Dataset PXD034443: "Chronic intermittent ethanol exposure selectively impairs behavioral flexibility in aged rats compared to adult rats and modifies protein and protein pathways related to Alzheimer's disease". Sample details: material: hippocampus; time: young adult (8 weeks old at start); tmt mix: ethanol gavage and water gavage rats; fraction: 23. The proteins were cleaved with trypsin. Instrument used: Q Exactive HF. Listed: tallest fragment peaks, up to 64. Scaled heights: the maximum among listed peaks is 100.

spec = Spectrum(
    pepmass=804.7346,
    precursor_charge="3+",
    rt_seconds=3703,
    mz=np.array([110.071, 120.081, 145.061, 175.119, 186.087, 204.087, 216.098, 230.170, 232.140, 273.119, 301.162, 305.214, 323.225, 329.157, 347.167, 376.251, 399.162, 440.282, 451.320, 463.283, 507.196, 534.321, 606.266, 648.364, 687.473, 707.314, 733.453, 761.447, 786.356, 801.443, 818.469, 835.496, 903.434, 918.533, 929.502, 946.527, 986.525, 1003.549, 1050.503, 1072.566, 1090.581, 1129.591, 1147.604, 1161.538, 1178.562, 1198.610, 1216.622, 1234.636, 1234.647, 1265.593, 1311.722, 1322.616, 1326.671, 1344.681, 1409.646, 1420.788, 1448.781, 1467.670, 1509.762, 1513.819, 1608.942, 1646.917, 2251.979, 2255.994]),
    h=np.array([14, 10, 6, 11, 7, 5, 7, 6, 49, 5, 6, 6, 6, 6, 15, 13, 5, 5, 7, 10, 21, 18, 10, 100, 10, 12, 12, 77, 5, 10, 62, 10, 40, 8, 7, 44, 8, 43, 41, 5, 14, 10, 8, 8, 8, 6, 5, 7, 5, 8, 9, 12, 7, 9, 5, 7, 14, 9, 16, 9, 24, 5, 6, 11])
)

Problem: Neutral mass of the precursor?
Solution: Mass (neutral) 2411.182 Da, computed as (m/z − 1.00728) × 3.

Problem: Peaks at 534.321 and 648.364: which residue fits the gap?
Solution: For a gap of 114.043, the match is asparagine (N), with residue mass 114.043.

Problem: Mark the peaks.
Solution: 175.119 (y1 +R); 232.140 (y2 +G); 347.167 (y3 +N[+0.9840]); 507.196 (y4 +C[+57.0215]); 606.266 (y5 +V); 707.314 (y6 +T); 903.434 (y8 +VP); 1050.503 (y9 +F); 1178.562 (y10 +Q); 1265.593 (y11 +S); 1322.616 (y12 +G); 1409.646 (y13 +S); 376.251 (b1 +[+304.2071]-A); 463.283 (b2 +S); 534.321 (b3 +A); 648.364 (b4 +N); 761.447 (b5 +L); 818.469 (b6 +G); 946.527 (b7 +Q); 1003.549 (b8 +G); 1090.581 (b9 +S); 1147.604 (b10 +G); 1234.636 (b11 +S); 1509.762 (b13 +QF); 329.157 (y3-H2O); 786.356 (y7-H2O); 1161.538 (y10-NH3); 801.443 (b6-NH3); 929.502 (b7-NH3); 986.525 (b8-NH3); 1072.566 (b9-H2O); 1129.591 (b10-H2O); 1216.622 (b11-H2O); 1344.681 (b12-H2O); 733.453 (a5); 918.533 (a7); 145.061 (int GS); 186.087 (int AN); 216.098 (int SQ); 273.119 (int SAN); 120.081 (Imm-F); 305.214 (tag ion)

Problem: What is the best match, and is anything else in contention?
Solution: [+304.2071]-ASANLGQGSGSQFVPTVC[+57.0215]N[+0.9840]GR - 0.99